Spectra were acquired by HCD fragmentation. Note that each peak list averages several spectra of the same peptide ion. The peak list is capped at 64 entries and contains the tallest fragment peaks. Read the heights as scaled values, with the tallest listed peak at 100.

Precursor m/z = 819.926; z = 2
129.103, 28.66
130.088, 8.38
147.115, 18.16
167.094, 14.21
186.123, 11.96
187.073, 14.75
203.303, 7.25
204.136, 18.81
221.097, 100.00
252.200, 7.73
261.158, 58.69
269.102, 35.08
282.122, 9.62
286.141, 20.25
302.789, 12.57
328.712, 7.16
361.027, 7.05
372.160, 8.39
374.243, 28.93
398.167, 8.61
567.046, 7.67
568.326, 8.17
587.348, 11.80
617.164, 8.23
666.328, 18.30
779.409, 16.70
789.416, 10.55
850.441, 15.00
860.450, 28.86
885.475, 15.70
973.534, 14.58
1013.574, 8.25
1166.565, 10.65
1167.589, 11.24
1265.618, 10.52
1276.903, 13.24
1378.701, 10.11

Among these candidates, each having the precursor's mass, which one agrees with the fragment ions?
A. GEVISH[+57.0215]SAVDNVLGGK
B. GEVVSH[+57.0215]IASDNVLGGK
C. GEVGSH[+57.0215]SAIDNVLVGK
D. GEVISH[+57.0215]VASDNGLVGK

B, peptide GEVVSH[+57.0215]IASDNVLGGK.

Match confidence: 99%
Peaks accounted for: 129.103 (y1-H2O) | 130.088 (y1-NH3) | 147.115 (y1) | 186.123 (y2-H2O) | 187.073 (b2) | 204.136 (y2) | 261.158 (y3) | 282.122 (internal SH[+57.0215]) | 286.141 (b3) | 374.243 (y4) | 587.348 (y6) | 666.328 (b6) | 779.409 (b7) | 789.416 (y8) | 850.441 (b8) | 860.450 (y9) | 973.534 (y10) | 1166.565 (b11) | 1265.618 (b12) | 1378.701 (b13)